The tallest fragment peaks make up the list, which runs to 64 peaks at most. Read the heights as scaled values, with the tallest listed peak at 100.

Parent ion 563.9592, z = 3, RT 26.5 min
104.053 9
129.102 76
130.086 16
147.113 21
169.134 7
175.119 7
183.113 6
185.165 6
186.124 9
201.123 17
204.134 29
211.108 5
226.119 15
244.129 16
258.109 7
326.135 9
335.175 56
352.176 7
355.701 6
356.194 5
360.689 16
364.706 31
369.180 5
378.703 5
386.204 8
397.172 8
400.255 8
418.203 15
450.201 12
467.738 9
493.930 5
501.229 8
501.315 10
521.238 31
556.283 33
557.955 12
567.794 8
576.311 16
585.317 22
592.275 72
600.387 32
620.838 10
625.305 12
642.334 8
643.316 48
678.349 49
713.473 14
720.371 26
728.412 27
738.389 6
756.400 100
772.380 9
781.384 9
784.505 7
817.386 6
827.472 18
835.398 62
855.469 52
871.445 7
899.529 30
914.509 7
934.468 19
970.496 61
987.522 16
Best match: GNRLDSLVDKAADMGK (0.99)
Modified residues: none
Formula: C69H120N22O25S
Calculated monoisotopic mass: 1688.8516 Da
Explained intensity: 77%
Bond coverage: 12 of 15
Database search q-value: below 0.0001
Protein match: Alkaline phosphatase (Amuc_0870, B2UQG8)
Residues: 121-136
Taxon: Akkermansia muciniphila
Measured neutral mass: 1688.856 Da
Residues the ladder does not order: G1-L4
Fragment annotation: 104.053 = immonium M | 129.102 = y1-H2O | 130.086 = y1-NH3 | 147.113 = y1 | 183.113 = internal SL-H2O | 186.124 = y2-H2O | 201.123 = internal SL | 204.134 = y2 | 244.129 = internal DK | 258.109 = internal AAD | 335.175 = y3 | 352.176 = y7-NH3^2 | 360.689 = y7^2 | 378.703 = b7^2 | 386.204 = internal DKAA | 418.203 = y8^2 | 450.201 = y4 | 467.738 = y9^2 | 521.238 = y5 | 556.283 = b5 | 557.955 = p-H2O^3 | 567.794 = y11^2 | 576.311 = b11-H2O^2 | 585.317 = b11^2 | 592.275 = y6 | 620.838 = b12^2 | 625.305 = y12^2 | 643.316 = b6 | 678.349 = b13^2 | 720.371 = y7 | 738.389 = b7-H2O | 756.400 = b7 | 772.380 = b15^2 | 817.386 = y8-H2O | 827.472 = a8 | 835.398 = y8 | 855.469 = b8 | 934.468 = y9 | 970.496 = b9
Further peaks fit a co-eluting peptide: EVDAIVQVVR/2 at m/z 564.32, with 175.119 = y1 | 501.315 = y4 | 600.387 = y5 | 784.505 = y7 | 899.529 = y8

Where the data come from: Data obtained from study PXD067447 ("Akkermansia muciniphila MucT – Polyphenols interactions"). The analysed material came from Akkermansia muciniphila ATCC BAA-835. Recorded for this sample: strain: MucT (ATCC BAA-835); material: cells; medium: basal medium; treatment: vehicle control; time: 12 h. Digestion enzyme: trypsin. Setup: Orbitrap Exploris 480, HCD.